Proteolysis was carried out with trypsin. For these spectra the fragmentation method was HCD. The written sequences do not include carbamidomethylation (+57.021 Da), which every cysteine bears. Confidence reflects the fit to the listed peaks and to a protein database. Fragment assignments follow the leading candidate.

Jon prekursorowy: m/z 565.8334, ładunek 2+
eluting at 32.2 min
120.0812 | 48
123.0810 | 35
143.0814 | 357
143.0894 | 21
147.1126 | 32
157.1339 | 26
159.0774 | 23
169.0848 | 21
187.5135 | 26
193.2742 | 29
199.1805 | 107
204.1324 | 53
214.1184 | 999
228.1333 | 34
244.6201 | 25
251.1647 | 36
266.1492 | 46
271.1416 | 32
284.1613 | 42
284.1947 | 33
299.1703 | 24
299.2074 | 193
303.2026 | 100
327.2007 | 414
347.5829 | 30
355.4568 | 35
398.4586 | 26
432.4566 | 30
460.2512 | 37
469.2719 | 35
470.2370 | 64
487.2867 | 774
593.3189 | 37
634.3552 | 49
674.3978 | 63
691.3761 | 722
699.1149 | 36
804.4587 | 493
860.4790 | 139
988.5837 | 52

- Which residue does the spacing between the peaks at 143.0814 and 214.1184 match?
  A difference of 71.0370 is observed; it matches alanine (A), residue mass 71.0371.

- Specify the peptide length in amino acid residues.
  The peptide has 11 residues.

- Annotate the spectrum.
  214.1184 = b2; 487.2867 = y5; 691.3761 = y7; 804.4587 = y8; 327.2007 = b3; 143.0814 = b1; 299.2074 = a3; 303.2026 = y3; 204.1324 = y2; 988.5837 = y10; 634.3552 = y6; 120.0812 = Imm-F; 266.1492 = int(PSV-H2O); 284.1613 = int(PSV); 469.2719 = y5-H2O; 284.1947 = int(LIG); 147.1126 = y1

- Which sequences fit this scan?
  [Carbamyl]-VALIGFPSVGK (near certain)

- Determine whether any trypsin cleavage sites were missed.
  Missed cleavages: none.

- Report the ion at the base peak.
  m/z 214.1184 = b2; the first 2 residues (VA), charge 1+.